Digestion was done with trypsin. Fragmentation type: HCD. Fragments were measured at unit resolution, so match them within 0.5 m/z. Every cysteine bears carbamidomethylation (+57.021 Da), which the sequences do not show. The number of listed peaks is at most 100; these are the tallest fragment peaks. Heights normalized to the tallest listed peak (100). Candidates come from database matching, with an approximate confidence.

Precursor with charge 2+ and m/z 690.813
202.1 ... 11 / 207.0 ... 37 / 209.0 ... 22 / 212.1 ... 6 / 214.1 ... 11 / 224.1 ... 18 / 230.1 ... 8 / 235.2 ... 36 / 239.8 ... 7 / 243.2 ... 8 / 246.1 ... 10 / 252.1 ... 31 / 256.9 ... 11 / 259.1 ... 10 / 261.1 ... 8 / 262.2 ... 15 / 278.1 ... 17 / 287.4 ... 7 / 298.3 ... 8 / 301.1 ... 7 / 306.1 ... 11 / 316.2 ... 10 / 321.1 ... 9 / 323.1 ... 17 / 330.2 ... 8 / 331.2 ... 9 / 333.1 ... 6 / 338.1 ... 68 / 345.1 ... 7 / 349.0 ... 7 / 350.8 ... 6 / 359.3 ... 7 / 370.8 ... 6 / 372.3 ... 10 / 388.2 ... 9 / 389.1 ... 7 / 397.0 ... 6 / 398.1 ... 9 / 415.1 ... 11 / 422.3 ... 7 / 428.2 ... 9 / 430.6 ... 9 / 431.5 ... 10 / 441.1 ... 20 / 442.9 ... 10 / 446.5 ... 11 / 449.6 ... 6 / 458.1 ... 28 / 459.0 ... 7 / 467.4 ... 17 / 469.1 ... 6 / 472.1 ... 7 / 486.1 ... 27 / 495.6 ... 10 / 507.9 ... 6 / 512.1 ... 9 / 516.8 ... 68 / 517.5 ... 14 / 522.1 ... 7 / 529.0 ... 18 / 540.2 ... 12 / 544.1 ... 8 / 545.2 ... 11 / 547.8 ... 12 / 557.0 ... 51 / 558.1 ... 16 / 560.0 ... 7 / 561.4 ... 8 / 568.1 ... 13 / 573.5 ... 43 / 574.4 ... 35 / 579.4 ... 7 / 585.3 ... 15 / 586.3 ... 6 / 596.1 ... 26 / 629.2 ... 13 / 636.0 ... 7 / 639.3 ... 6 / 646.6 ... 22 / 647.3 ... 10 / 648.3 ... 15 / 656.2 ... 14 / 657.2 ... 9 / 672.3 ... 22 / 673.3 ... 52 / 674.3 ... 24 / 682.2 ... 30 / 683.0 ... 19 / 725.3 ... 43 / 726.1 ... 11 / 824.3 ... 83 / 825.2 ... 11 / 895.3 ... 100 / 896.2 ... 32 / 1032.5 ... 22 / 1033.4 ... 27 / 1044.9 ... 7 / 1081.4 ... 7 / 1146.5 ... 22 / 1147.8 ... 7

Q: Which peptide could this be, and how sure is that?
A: AYNHAVEEEYR (confidence 99%)

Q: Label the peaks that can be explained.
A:
* 207.0 = a2
* 235.2 = b2
* 321.1 = a3 or y2-NH3
* 338.1 = y2
* 349.0 = b3
* 469.1 = b4-NH3
* 486.1 = b4
* 516.8 = y8²⁺
* 540.2 = b5-NH3
* 557.0 = b5
* 558.1 = b5 isotope
* 573.5 = y9²⁺
* 596.1 = y4
* 639.3 = b6-NH3
* 656.2 = b6
* 725.3 = y5
* 726.1 = y5 isotope
* 824.3 = y6
* 825.2 = y6 isotope
* 895.3 = y7
* 896.2 = y7 isotope
* 1032.5 = y8
* 1146.5 = y9

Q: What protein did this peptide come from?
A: S-adenosylmethionine:tRNA ribosyltransferase-isomerase (queA, O32054), residues 321 to 331.

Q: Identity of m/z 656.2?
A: Peak m/z 656.2 -> b6: the first 6 residues (AYNHAV), charge 1+.